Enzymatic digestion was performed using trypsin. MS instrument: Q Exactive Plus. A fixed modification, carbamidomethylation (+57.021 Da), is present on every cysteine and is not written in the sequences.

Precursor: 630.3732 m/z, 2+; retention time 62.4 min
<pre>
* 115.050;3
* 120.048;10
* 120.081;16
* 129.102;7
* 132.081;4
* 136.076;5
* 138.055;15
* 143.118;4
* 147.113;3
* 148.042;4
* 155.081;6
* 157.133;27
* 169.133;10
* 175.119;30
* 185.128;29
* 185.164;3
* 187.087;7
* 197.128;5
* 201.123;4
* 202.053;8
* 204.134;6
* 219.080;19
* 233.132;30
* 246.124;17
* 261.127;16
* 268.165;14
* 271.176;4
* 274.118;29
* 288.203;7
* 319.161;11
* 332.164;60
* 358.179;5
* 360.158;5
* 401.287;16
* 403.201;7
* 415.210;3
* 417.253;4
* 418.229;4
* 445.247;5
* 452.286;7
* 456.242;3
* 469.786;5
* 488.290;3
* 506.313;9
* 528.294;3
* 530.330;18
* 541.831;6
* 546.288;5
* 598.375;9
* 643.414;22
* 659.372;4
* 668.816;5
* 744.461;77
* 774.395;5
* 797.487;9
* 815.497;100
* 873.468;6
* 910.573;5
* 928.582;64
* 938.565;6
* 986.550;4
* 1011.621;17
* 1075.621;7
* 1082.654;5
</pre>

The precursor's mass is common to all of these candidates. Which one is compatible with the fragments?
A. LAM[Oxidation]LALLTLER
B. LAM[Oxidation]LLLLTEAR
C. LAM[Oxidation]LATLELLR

(C)
Matching b and y ions: 9 for A, 7 for B and 12 for C.

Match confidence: secure, 99%
Ions assigned:
a2: 157.133
y1: 175.119
b2: 185.128
int(AM[Oxidation]): 219.080
int(M[Oxidation]L-CO): 233.132
int(M[Oxidation]L): 261.127
b3-CH4SO: 268.165
y2-NH3: 271.176
y2: 288.203
b3: 332.164
y3: 401.287
int(AM[Oxidation]LA): 403.201
a4: 417.253
b4: 445.247
b5-CH4SO: 452.286
y4: 530.330
p-CH4SO++: 598.375
y5: 643.414
y6: 744.461
y7-H2O: 797.487
y7: 815.497
y8-H2O: 910.573
y8: 928.582
y9-CH4SO: 1011.621
y9: 1075.621
y10-CH4SO: 1082.654